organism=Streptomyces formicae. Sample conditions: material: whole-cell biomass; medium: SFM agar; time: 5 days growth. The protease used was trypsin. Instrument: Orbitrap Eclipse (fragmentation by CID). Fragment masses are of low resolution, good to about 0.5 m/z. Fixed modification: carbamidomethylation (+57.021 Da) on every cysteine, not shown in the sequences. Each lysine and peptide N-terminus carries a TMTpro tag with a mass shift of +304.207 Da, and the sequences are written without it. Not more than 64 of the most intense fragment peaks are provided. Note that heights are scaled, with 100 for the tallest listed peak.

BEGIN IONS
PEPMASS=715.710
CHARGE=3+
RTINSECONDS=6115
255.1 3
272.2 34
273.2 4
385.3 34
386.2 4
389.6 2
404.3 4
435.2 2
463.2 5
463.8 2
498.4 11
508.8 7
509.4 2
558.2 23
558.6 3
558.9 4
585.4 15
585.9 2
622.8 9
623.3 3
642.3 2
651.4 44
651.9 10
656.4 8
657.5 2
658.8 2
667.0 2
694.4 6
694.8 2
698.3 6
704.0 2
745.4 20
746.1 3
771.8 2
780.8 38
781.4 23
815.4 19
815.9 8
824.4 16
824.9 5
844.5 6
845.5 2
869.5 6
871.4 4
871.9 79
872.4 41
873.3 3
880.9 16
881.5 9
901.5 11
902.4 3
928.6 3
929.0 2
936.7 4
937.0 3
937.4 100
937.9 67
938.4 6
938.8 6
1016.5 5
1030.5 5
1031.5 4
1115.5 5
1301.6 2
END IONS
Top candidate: VFSACFVEGMGASLLPR - 99%
Intensity explained: 59%
Cleavages seen: 11 of 16
Organism: Streptomyces formicae
Measured neutral mass: 2144.108 Da
Order taken from the database: F2-C5, M10-G11, P16-R17
Peak assignments:
272.2: y2+
385.3: y3+
498.4: y4+
585.4: y5+
656.4: y6+
844.5: y8+
901.5: y9+
1030.5: y10+
871.4: y16++
404.3: b1+
869.5: b5+
1016.5: b6+
1115.5: b7+
558.2: b7++
622.8: b8++
1301.6: b9+
651.4: b9++
780.8: b12++
824.4: b13++
880.9: b14++
937.4: b15++
255.1: y2-NH3+
642.3: b9-H2O++
815.4: b13-H2O++
928.6: b15-H2O++
745.4: b11++ or y14-H2O++
386.2: y3+ isotope
657.5: y6+ isotope
845.5: y8+ isotope
902.4: y9+ isotope
1031.5: y10+ isotope